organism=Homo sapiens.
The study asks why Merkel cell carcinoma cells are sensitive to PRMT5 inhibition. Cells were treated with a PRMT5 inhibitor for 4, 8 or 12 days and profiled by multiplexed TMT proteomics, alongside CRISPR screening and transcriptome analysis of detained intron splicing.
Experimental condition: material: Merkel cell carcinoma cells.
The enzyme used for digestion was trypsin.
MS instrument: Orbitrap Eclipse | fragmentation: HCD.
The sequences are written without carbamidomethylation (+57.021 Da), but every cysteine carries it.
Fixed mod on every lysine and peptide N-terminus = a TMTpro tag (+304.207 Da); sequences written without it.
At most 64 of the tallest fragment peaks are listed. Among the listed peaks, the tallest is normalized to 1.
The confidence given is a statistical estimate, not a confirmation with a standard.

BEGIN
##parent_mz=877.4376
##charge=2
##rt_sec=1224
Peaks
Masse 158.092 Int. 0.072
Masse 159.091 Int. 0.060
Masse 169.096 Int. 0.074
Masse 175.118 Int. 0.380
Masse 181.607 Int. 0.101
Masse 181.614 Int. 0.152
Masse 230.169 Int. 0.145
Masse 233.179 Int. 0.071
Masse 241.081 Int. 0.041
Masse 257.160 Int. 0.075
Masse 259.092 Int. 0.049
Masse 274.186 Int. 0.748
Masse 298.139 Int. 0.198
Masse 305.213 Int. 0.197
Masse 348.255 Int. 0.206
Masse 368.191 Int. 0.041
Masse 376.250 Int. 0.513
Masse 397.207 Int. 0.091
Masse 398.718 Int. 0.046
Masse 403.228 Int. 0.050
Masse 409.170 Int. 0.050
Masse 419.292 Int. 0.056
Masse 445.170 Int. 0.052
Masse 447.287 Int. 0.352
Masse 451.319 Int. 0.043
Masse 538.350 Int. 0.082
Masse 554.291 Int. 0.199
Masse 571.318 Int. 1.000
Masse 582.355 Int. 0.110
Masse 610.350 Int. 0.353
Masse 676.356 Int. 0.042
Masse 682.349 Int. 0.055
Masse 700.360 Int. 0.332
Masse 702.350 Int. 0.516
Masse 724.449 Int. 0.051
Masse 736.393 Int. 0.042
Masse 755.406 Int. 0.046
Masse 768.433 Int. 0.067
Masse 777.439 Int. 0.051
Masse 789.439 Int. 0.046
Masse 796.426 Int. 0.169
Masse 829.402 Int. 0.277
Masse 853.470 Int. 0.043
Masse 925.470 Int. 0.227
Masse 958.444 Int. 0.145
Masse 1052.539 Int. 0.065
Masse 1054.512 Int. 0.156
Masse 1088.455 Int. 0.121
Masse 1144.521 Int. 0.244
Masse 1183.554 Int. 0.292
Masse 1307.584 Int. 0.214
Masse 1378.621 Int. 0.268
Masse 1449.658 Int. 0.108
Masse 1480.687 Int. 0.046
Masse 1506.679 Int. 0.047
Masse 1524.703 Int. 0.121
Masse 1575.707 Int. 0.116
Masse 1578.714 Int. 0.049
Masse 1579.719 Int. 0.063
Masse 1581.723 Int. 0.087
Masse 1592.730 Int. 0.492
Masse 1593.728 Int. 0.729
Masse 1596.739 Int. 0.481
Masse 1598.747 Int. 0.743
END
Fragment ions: {"y_1-NH3": 158.092, "immonium W": 159.091, "internal-PA": 169.096, "y_1": 175.118, "internal-EE-H2O": 241.081, "y_2-NH3": 257.160, "internal-EE": 259.092, "y_2": 274.186, "internal-EPA": 298.139, "whole tag": 305.213, "a_1": 348.255, "b_1": 376.250, "internal-PAEV": 397.207, "y_3": 403.228, "a_2": 419.292, "internal-WEE": 445.170, "b_2": 447.287, "y_5-NH3": 554.291, "y_5": 571.318, "a_3": 582.355, "b_3": 610.350, "y_6-H2O": 682.349, "y_6": 700.360, "a_4": 768.433, "b_4": 796.426, "y_7": 829.402, "b_5": 925.470, "y_8": 958.444, "b_6": 1054.512, "y_9": 1144.521, "b_7": 1183.554, "y_10": 1307.584, "y_11": 1378.621, "b_10": 1480.687}
Suggested sequence: AAYWEEEPAEVR
Confidence in the match: 99%
Modifications: only the fixed ones | Calculated monoisotopic mass: 1752.8644 Da | Mass error: -2.1 ppm | Bond coverage: 10 of 11 | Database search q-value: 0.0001 | Protein's organism: Homo sapiens | Measured neutral mass: 1752.861 Da | Order taken from the database: P8-A9